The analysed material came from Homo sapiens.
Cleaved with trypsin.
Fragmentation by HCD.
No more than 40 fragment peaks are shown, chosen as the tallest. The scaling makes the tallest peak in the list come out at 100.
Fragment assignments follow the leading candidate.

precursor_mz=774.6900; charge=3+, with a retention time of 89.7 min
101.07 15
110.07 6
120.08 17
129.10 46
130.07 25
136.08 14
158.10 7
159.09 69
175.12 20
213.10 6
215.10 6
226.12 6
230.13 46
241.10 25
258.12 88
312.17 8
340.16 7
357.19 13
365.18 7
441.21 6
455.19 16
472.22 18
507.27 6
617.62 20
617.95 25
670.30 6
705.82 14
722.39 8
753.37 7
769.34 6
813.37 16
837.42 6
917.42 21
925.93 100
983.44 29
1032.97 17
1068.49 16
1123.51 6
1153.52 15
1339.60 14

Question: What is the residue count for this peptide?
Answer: Residue count: 20.

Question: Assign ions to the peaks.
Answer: 175.12 -> y1 | 507.27 -> y4 | 722.39 -> y6 | 837.42 -> y7 | 1153.52 -> y10 | 1339.60 -> y11 | 670.30 -> y11++ | 705.82 -> y12++ | 813.37 -> y14++ | 925.93 -> y16++ | 1032.97 -> y18++ | 1068.49 -> y19++ | 258.12 -> b2 | 357.19 -> b3 | 472.22 -> b4 | 917.42 -> y16-NH3++ | 230.13 -> a2 | 215.10 -> VD internal | 226.12 -> PQ internal | 340.16 -> PQN internal | 441.21 -> PQNT internal | 101.07 -> immonium Q | 120.08 -> immonium F | 159.09 -> immonium W

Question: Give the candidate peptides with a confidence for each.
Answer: WAVDPQNTAWSNDDSKFGQR (prob. 99%)

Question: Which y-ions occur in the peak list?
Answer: y1, y4, y6, y7, y10, y11, y12, y14, y16, y18 and y19.

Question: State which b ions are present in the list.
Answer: b2, b3 and b4.

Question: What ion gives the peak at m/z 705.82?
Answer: The peak at m/z 705.82 is y12++: the last 12 residues (AWSNDDSKFGQR), charge 2+.